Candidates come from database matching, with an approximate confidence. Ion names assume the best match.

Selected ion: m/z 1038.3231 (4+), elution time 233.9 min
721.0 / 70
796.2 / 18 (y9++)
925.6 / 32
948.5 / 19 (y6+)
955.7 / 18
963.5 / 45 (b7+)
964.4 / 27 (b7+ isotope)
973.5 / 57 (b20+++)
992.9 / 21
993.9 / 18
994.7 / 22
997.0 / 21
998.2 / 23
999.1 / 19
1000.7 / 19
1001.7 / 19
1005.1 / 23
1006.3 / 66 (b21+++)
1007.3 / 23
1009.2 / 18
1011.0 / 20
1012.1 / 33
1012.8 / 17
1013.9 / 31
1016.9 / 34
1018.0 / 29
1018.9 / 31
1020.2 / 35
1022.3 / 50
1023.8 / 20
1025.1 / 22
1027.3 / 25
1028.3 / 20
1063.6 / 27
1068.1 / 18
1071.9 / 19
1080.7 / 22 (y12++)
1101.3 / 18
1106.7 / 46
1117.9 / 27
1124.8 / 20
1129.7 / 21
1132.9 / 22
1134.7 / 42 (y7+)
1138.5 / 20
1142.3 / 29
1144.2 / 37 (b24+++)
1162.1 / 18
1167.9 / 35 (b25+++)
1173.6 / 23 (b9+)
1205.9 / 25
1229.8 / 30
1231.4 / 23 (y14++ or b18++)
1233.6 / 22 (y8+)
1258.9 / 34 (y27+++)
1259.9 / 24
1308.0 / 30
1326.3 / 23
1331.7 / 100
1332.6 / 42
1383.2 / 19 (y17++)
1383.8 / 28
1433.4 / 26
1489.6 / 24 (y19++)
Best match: [+229.1629]-FSPNSSNPIIVSC[+57.0215]GWDK[+229.1629]LVK[+229.1629]VWNLANC[+57.0215]K[+229.1629]
Estimated probability: 99%
Alternatives: -
Precursor error: -1.1 ppm
Intensity explained: 28%
Backbone bonds with an ion: 11 of 27
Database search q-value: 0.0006
Residues whose order the peaks leave open: S2-N7, P8-I9, I10-V11, S12-D16, K17-V19, N23-L24, N26-K28

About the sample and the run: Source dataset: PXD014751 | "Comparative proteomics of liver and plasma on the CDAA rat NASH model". The sample material stems from Rattus norvegicus. Recorded for this sample: strain: Han Wistar (RjHan:WI); time: 12 weeks on diet; diet: CDAA and CSAA animals mixed in one TMT plex. Digestion was done with trypsin. Mass spectrometer: Orbitrap Fusion Lumos. Fragmentation method: CID. Fragment m/z values are accurate only to about 0.5.